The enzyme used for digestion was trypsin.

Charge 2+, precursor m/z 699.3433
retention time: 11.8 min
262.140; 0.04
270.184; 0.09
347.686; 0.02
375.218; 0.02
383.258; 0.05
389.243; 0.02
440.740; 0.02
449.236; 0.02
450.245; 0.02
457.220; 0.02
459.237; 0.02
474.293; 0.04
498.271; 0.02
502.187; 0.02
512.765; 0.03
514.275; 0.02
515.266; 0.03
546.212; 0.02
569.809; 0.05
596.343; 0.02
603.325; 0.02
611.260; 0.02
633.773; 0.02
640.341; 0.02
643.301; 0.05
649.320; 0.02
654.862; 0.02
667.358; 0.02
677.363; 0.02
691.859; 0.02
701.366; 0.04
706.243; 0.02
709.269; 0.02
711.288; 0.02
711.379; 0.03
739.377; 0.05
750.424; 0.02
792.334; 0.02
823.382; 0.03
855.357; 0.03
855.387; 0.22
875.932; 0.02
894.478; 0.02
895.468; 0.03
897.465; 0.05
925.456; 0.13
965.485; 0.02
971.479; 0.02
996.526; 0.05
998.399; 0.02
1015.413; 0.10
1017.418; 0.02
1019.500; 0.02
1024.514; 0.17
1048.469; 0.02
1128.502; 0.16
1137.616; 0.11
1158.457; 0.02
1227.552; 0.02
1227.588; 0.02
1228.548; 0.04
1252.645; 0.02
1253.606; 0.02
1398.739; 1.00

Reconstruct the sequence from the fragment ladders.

The precursor at m/z 699.3433 with charge 2+ has a neutral mass of 1396.672 Da.

Stepping through the y ions from the C-terminus, beginning from water plus a proton (19.018):
y ion 514.275: +495.257 = an unresolved gap
y ion 643.301: +129.026 = E
y ion 855.387: +212.086 = maybe D + P; order not shown
y ion 1015.413: +160.026 = C(+57.02)
y ion 1128.502: +113.089 = L/I
y ion 1227.588: +99.086 = V
Remaining mass between the last y ion and MH+: 170.09 = L/I with the terminal +57.02

b series read N-terminus first; origin at a proton (1.007):
b2 270.184: +269.177 = maybe L/I + R; order not shown
b3 383.258: +113.074 = L/I
b5 640.341: +257.083 = maybe C(+57.02) + P, or E + Q; order not shown

The complement of y 855.387 lies 97.04 from b 640.341: P
The complement of y 643.301 lies 115.04 from b 640.341: D

These singly charged ions give only part of the sequence: (cam)-LVLC(cam)PDE{495.257}. L is written for L/I.

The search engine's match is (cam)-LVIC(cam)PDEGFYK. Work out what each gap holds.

- GFYK: calculated 495.248, observed 495.257
Its calculated mass is 1396.670 Da, and the precursor gives 1396.672.

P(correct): 0.85
What each peak is: 514.275 [y4], 643.301 [y5], 855.387 [y7], 1015.413 [y8], 1128.502 [y9], 1227.588 [y10], 270.184 [b2], 383.258 [b3], 640.341 [b5], 998.399 [y8-NH3]